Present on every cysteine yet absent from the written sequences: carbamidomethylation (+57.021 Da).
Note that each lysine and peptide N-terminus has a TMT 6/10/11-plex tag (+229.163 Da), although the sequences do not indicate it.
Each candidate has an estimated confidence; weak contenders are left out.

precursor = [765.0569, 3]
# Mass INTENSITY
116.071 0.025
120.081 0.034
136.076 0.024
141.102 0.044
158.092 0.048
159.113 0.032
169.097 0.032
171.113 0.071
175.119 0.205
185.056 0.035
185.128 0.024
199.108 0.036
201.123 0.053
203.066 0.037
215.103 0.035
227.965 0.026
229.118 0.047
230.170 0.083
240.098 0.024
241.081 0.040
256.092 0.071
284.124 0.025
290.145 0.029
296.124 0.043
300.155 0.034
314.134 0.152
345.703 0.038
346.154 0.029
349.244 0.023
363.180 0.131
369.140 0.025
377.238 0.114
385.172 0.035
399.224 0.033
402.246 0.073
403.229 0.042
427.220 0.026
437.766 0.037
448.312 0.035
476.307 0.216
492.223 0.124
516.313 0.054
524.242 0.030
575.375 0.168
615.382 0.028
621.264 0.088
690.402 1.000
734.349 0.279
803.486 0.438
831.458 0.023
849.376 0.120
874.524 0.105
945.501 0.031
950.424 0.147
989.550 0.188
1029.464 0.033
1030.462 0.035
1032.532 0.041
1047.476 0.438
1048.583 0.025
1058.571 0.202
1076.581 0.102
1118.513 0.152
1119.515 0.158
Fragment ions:
F immonium: 120.081
int. AP-28: 141.102
y_1-17: 158.092
int. AP: 169.097
int. VA: 171.113
y_1: 175.119
int. DS-18: 185.056
int. LA: 185.128
int. PT: 199.108
int. DL-28: 201.123
int. DS: 203.066
int. VD: 215.103
int. DL: 229.118
cleaved tag: 230.170
int. PTD-18: 296.124
int. DLA: 300.155
int. PTD: 314.134
y_3-17: 346.154
a_1: 349.244
y_3: 363.180
b_1: 377.238
int. APTD: 385.172
int. VDLA: 399.224
int. PTDI: 427.220
a_2: 448.312
b_2: 476.307
y_4: 492.223
y_9^2: 524.242
b_3: 575.375
y_5: 621.264
b_4: 690.402
y_6: 734.349
b_5: 803.486
y_7: 849.376
b_6: 874.524
y_8: 950.424
b_7: 989.550
y_9-18: 1029.464
y_9-18+i: 1030.462
y_9: 1047.476
a_8: 1048.583
b_8-18: 1058.571
b_8: 1076.581
y_10: 1118.513
y_10+i: 1119.515
Best candidate: FVVDLADSVAPTDIEEGMR
Chance of being right: 99%
Elemental formula: C97[13C]4H162N23[15N]O34S; Calculated mass: 2292.1511 Da; Mass error: -1.0 ppm; Bond coverage: 17 of 18; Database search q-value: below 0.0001; From protein: 26S proteasome regulatory subunit 7 (Rpt1, Q7KMQ0); Location: 121-139; Neutral mass: 2292.149 Da

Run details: This sample is of Drosophila melanogaster origin. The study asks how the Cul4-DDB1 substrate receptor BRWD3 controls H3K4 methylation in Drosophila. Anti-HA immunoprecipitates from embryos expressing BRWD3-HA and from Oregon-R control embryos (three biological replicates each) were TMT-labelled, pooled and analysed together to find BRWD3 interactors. enzyme=trypsin. The instrument in this experiment was Orbitrap Fusion; ions were fragmented by HCD.